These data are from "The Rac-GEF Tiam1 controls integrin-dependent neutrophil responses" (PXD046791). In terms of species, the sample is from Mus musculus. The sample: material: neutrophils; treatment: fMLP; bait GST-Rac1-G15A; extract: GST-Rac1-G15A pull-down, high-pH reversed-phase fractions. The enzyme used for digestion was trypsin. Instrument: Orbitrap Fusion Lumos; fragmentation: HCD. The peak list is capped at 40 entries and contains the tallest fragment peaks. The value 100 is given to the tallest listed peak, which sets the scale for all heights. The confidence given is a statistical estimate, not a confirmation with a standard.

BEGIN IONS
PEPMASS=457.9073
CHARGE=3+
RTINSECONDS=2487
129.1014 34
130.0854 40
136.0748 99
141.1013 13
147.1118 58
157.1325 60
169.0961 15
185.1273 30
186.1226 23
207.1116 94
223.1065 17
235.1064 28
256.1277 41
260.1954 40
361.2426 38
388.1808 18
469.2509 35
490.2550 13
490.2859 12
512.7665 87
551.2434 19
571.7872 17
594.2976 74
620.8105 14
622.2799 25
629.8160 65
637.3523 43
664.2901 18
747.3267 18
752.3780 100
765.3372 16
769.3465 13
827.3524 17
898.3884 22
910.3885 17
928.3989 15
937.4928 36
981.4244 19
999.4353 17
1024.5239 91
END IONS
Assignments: 147.1118: y1 | 260.1954: y2 | 361.2426: y3 | 490.2859: y4 | 637.3523: y5 | 752.3780: y6 | 937.4928: y7 | 469.2509: y7^2+ | 1024.5239: y8 | 512.7665: y8^2+ | 594.2976: y9^2+ | 629.8160: y10^2+ | 185.1273: b2 | 129.1014: y1-H2O | 130.0854: y1-NH3 | 620.8105: y10-H2O^2+ | 157.1325: a2 | 207.1116: internal AY-CO | 235.1064: internal AY | 388.1808: internal SK[Carbamidomethyl]D | 551.2434: internal YSK[Carbamidomethyl]D | 136.0748: imm. Y
Top hit: IAYSK[Carbamidomethyl]DFETLK
Assignment confidence: probable, 90%
Alternatives: none close
Precursor error: -5.9 ppm; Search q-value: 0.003; Observed mass: 1370.700 Da; Order not shown by the fragments: none